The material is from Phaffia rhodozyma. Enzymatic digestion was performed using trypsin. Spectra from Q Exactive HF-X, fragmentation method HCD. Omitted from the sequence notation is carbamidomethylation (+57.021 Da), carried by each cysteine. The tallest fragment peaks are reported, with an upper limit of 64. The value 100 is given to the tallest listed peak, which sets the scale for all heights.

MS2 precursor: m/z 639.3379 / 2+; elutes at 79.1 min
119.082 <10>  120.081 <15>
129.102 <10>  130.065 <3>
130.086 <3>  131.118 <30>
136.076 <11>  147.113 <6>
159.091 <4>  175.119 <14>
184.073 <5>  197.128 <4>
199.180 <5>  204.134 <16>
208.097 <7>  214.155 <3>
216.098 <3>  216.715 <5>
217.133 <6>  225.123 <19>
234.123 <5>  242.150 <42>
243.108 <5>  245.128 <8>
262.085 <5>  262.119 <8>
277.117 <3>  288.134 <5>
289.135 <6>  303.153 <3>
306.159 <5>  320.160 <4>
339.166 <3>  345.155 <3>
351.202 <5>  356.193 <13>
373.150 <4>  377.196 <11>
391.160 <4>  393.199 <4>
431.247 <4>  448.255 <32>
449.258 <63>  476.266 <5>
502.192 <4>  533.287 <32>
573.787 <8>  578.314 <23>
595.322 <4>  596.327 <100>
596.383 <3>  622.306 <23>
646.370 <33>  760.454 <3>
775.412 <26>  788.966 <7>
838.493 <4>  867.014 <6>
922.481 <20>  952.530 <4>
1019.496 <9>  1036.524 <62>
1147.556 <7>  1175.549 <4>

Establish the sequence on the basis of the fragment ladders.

The precursor at m/z 639.3379, charge 2+, has a neutral mass of 1276.661 Da.

In the y series, reading runs from the C-terminus and begins at water plus a proton (19.018):
y1 175.119: +156.101 = R
y2 306.159: +131.040 = M
y3 377.196: +71.037 = A
y4 476.266: +99.070 = V
y5 533.287: +57.021 = G
y6 646.370: +113.083 = L/I
y7 775.412: +129.042 = E
y8 922.481: +147.069 = F
y9 1036.524: +114.043 = N
Between the last y ion and the whole peptide (MH+): 241.14 = a gap that fits L/I + Q (order open)

Stepping through the b ions from the N-terminus, beginning from a proton (1.007):
b2 242.150: +241.143 = a gap that fits L/I + Q (order open)
b3 356.193: +114.043 = N

The steps fix [241.143]NFELGVAMR, where a mass stands for residues that they leave open. Leu and Ile weigh the same, so both are written L.

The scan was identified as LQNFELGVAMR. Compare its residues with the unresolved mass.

241.143: LQ, 241.143 by calculation
Calculated mass 1276.660 Da; observed 1276.661 Da.

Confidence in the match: confident, 99%
Peak annotations: F immonium 120.08; y1 175.12; a2 214.16; b2-NH3 225.12; NF-CO internal 234.12; b2 242.15; QN internal 243.11; NF internal 262.12; FE internal 277.12; y2-NH3 289.14; y2 306.16; b3-NH3 339.17; b3 356.19; NFE-H2O internal 373.15; y3 377.20; NFE internal 391.16; y4 476.27; y5 533.29; y10-H2O(2+) 573.79; y6 646.37; y7 775.41; y8 922.48; y9-NH3 1019.50; y9 1036.52; y10-NH3 1147.56